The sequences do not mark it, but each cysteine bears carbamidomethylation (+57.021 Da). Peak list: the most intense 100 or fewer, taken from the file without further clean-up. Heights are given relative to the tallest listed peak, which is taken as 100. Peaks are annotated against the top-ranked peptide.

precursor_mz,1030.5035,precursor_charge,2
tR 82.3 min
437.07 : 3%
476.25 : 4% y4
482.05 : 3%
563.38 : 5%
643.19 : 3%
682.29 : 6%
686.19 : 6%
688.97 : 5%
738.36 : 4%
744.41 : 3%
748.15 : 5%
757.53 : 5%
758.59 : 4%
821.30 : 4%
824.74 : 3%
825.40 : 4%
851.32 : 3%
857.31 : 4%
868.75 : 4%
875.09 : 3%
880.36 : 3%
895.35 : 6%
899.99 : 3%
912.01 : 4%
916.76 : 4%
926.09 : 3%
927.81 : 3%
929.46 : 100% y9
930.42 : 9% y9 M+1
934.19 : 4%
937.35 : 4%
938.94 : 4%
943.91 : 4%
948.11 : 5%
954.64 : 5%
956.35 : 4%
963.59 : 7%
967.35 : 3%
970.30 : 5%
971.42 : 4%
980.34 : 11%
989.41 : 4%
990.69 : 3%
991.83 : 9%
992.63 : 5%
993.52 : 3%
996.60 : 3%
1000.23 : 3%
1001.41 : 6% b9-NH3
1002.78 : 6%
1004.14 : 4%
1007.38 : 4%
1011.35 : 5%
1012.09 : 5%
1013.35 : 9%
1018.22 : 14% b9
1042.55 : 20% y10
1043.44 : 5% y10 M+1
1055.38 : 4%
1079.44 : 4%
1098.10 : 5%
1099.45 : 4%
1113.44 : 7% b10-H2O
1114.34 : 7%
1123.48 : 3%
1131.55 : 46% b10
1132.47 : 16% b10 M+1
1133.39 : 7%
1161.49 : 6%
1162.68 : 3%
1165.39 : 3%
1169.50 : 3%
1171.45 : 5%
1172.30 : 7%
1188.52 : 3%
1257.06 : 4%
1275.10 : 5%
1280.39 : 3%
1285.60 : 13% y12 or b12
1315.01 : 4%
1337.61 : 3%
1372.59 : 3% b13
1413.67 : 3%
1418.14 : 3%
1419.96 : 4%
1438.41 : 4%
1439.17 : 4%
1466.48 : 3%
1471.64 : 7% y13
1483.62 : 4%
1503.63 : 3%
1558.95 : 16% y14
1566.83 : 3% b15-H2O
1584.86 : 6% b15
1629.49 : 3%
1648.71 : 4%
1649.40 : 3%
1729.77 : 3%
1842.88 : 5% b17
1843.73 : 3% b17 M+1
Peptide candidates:
1. DLMAASWNELPGSLVEEAK	99%
Chemical formula: C90H142N22O31S; Share of listed intensity explained: 45%; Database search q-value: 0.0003; Measured neutral mass: 2058.992 Da; Order not fixed by the main ion series: D1-A5, W7-E9, P11-S13, L14-V15, A18-K19

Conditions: Proteins were proteolysed with trypsin. Frag. method: CID. Fragment tolerance: 0.5 m/z.